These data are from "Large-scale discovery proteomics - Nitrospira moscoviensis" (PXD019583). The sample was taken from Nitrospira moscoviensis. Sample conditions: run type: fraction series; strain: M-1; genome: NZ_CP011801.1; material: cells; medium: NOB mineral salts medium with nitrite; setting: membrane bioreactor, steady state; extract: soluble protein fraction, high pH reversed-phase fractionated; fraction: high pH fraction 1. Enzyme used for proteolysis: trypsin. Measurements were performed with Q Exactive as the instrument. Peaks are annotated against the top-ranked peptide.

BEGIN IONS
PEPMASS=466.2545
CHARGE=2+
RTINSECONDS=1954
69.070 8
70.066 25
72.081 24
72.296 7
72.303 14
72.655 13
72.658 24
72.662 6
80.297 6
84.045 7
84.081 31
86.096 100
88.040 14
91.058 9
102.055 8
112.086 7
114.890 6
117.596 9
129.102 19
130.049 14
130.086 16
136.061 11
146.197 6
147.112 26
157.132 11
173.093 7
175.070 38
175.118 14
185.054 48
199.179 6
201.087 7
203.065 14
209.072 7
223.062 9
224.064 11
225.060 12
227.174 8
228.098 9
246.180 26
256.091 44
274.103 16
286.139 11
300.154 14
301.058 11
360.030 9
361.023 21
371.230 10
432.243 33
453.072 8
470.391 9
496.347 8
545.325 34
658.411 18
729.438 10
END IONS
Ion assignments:
immonium L/I: 86.10
b2-H2O: 185.05
b3-H2O: 256.09
a2: 175.07
y5: 545.33
y4: 432.24
immonium K-NH3: 84.08
y1: 147.11
y2: 246.18
immonium V: 72.08
y1-H2O: 129.10
y6: 658.41
y1-NH3: 130.09
b3: 274.10
a1: 88.04
b2: 203.07
internal IGE: 300.15
internal GEV: 286.14
y7: 729.44
internal II: 227.17
immonium E: 102.06
immonium E-H2O: 84.05
internal II-CO: 199.18
Suggested sequence: DSAIIGEVK
Estimated confidence: very high
Molecular formula: C40H70N10O15 | Theoretical neutral mass: 930.5022 Da | Mass error: -8.3 ppm | Backbone bonds with an ion: 6 of 8 | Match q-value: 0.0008 | Measured neutral mass: 930.494 Da | Stretches of unproven order: D1-S2, G6-E7